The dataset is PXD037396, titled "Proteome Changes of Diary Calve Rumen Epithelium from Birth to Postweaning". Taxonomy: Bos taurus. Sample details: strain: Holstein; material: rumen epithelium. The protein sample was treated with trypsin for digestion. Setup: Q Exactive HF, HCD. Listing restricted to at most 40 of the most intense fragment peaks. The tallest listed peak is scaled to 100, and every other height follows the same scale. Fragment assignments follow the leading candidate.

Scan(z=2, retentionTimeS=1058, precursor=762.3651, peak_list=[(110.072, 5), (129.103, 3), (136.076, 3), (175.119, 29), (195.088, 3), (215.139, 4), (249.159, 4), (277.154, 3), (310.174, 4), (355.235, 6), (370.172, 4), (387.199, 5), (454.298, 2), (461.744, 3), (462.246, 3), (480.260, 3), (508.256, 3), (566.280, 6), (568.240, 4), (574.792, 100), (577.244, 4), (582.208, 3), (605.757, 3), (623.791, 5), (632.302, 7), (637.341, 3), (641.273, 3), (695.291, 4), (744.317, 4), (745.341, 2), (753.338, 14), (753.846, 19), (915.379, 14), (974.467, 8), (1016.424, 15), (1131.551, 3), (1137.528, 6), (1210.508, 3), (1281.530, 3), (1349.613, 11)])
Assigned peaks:
175.119: y1
387.199: y3
637.341: y5
461.744: y7 2+
574.792: y9 2+
632.302: y10 2+
1137.528: b9
1349.613: b11
370.172: y3-NH3
1131.551: y9-NH3
566.280: y9-NH3 2+
623.791: y10-NH3 2+
753.846: p-NH3 2+
110.072: immonium H
136.076: immonium Y
462.246: y7 2+ 13C
Top hit: YPDPEREHLPDR (0.99)
Formula: C66H98N20O22
Calculated mass: 1522.7165 Da
Error: -0.5 ppm
Matched intensity: 64%
Protein: Alpha-2-macroglobulin like 1 (A2ML1, F1MB32)
Location: 269-280
Species: Bos taurus
Neutral mass: 1522.716 Da